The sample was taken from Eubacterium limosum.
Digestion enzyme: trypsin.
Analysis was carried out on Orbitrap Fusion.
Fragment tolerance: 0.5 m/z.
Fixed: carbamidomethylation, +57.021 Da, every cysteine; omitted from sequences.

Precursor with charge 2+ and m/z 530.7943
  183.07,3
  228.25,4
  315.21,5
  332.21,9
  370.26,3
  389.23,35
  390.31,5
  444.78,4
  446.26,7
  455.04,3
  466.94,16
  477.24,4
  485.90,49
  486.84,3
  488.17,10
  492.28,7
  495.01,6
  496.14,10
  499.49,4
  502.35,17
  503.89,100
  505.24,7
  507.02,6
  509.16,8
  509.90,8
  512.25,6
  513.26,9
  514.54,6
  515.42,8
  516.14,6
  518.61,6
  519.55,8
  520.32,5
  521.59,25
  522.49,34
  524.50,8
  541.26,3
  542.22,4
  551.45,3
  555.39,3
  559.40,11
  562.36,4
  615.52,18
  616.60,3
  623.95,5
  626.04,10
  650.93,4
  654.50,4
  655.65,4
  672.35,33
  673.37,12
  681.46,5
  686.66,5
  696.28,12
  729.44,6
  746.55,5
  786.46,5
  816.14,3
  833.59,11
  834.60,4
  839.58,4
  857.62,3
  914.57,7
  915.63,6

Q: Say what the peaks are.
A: 389.23 y(4), 672.35 b(7), 521.59 p-H2O++, 615.52 y(6), 502.35 y(5), 466.94 y(9)++, 673.37 b(7) isotope, 559.40 b(6), 833.59 y(8), 332.21 y(3), 446.26 b(5), 746.55 y(7), 390.31 y(4) isotope, 786.46 b(9), 834.60 y(8) isotope, 654.50 b(7)-H2O, 228.25 b(3), 616.60 y(6) isotope, 541.26 b(6)-H2O

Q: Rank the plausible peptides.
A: GAVSMLLGGQK, firm, 99%

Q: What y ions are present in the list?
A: y3, y4, y5, y6, y7, y8 and y9.

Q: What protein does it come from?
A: Cobalt-precorrin-5B C(1)-methyltransferase (cbiD, A0ABT5UQF6), residues 29 to 39.

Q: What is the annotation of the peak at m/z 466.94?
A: For m/z 466.94, the assignment is y(9)++: the last 9 residues (VSMLLGGQK), charge 2+.